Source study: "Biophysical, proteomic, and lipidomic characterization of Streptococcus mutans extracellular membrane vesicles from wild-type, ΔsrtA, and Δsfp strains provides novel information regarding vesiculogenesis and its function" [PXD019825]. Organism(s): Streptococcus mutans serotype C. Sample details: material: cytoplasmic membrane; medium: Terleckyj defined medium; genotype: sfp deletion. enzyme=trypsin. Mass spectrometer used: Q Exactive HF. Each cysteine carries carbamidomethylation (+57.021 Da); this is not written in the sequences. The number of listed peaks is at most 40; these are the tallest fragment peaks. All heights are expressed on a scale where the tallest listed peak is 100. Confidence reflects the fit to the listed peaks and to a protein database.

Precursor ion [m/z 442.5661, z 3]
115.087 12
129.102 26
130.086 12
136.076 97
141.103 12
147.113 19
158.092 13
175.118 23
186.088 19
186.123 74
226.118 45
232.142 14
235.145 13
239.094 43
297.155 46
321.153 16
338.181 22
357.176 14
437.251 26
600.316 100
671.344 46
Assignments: 175.118 y1; 338.181 y2; 437.251 y3; 600.316 y4; 671.344 y5; 186.088 b2; 321.153 y2-NH3; 158.092 a2; 357.176 internal LQD; 136.076 imm Y
Best match: ANLQDIAYVYR
Posterior probability: 99%
Theoretical neutral mass: 1324.6776 Da | Cleavages seen: 6 of 10 | Taxon: Streptococcus mutans | Order not fixed by the main ion series: A1-N2, L3-I6